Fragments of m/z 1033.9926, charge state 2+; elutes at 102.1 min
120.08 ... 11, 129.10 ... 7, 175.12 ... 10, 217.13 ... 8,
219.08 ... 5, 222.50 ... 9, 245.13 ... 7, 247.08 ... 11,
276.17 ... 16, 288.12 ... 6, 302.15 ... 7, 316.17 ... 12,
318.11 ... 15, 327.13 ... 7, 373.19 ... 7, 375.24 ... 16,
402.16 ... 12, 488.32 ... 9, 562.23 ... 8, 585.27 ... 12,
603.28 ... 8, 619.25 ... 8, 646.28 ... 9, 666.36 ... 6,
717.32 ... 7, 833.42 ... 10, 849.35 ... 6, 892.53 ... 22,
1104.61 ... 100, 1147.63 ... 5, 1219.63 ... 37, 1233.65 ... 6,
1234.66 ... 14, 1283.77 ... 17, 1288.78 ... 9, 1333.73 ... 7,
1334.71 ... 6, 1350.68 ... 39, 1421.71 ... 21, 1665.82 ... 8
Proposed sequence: (carb)-ATEGPFAMDPDSGFLLVTR [99%]
Modifications: carbamylation on the N-terminus | Mass error: -3.5 ppm | Protein match: Cadherin-16 (CDH16, O75309) | Residues: 64-82 | Taxon: Homo sapiens | Neutral mass: 2065.971 Da | Order not fixed by the main ion series: A1-G4, P5-F6, P10-D11, S12-L15
Annotated peaks: 120.08 -> imm(F), 175.12 -> y1, 217.13 -> internal PF-CO, 219.08 -> internal MD-CO, 245.13 -> internal PF, 247.08 -> internal MD, 276.17 -> y2, 288.12 -> internal TEG, 302.15 -> internal GPF, 316.17 -> internal PFA, 318.11 -> internal AMD, 327.13 -> b3-H2O, 373.19 -> internal GPFA, 375.24 -> y3, 402.16 -> b4, 488.32 -> y4, 562.23 -> internal PFAMD, 646.28 -> b6, 717.32 -> b7, 833.42 -> y15^2, 892.53 -> y8, 1104.61 -> y10, 1219.63 -> y11, 1350.68 -> y12, 1421.71 -> y13, 1665.82 -> y15

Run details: The sample was obtained from Homo sapiens. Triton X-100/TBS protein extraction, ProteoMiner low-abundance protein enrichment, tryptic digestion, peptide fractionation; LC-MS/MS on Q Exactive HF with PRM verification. Sample details: material: kidney tissue; method: LC-MS/MS, Q Exactive HF. Digested with trypsin. How were the ions fragmented? By HCD.